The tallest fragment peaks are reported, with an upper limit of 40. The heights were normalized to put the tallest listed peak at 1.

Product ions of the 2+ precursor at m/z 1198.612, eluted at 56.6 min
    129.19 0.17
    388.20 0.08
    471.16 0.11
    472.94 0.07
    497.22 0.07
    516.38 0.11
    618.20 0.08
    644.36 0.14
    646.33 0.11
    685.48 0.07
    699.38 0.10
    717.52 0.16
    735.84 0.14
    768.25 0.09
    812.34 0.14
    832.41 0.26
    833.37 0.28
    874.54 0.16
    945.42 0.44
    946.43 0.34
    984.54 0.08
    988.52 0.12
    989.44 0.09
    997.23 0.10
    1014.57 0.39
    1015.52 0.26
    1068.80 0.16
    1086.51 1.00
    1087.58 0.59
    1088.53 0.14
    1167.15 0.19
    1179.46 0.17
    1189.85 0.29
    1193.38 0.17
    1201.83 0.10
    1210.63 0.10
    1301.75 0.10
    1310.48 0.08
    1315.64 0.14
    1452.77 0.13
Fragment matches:
388.20 → y3
516.38 → y4
644.36 → y5
874.54 → y7
1086.51 → y9
1068.80 → y18 2+
646.33 → b5
832.41 → b7
945.42 → b8
1310.48 → b11
812.34 → b14 2+
129.19 → y1-H2O
699.38 → b6-H2O
1179.46 → b10-H2O
618.20 → a5
717.52 → b6 or y12-H2O 2+
1189.85 → prec-H2O 2+
946.43 → b8 13C
1087.58 → y9 13C
Potential peptides:
  LFTFHADIC[Trioxidation]TLPDTEKQIKK | highly likely, 85%
  none of these | less likely, 15%
Modified residues: trioxidation on C9
Calculated mass: 2395.2093 Da
Explained intensity: 61%
Backbone bonds with an ion: 10 of 19
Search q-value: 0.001
Precursor neutral mass: 2395.209 Da

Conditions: The biological material was derived from Xenopus laevis. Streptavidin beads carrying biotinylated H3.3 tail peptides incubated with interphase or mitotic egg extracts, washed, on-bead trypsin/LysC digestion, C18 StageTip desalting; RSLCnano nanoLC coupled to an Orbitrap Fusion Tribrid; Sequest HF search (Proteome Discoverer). The sample: material: egg extract; extract: biotinylated H3.3 N-terminal tail peptide pull-down, streptavidin beads. Digestion: trypsin. Fragmentation was done with HCD. Fragment tolerance: 0.5 m/z.